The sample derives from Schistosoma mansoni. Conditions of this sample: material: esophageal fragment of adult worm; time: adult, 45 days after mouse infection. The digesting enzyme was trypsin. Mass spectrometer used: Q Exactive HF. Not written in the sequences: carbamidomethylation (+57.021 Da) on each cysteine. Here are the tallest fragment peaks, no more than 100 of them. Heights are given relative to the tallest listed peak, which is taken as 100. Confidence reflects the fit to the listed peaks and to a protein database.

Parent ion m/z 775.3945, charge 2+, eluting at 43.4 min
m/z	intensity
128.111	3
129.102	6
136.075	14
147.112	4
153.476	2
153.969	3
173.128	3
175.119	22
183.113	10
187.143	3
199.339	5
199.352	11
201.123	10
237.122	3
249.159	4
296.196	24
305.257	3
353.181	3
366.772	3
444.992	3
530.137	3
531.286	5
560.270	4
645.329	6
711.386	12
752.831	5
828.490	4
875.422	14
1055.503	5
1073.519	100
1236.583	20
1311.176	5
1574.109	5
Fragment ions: y1 (175.119); y5 (531.286); y6 (645.329); y8 (875.422); y10 (1073.519); y11 (1236.583); b2 (201.123); y10-H2O (1055.503); b2-H2O (183.113); b3-H2O (296.196); a2 (173.128); imm(Y) (136.075)
Possible identities: {"VTIYPTTENGAIDR": 0.99}
Formula: C67H108N18O24; Calculated mass: 1548.7784 Da; Precursor mass error: -2.5 ppm; Intensity explained: 71%; Backbone bonds with an ion: 7 of 13; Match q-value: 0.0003; Protein: cGMP-dependent protein kinase (A0A3Q0KI04); Residues the ladder does not order: V1-T2, P5-T6, T7-E8, G10-D13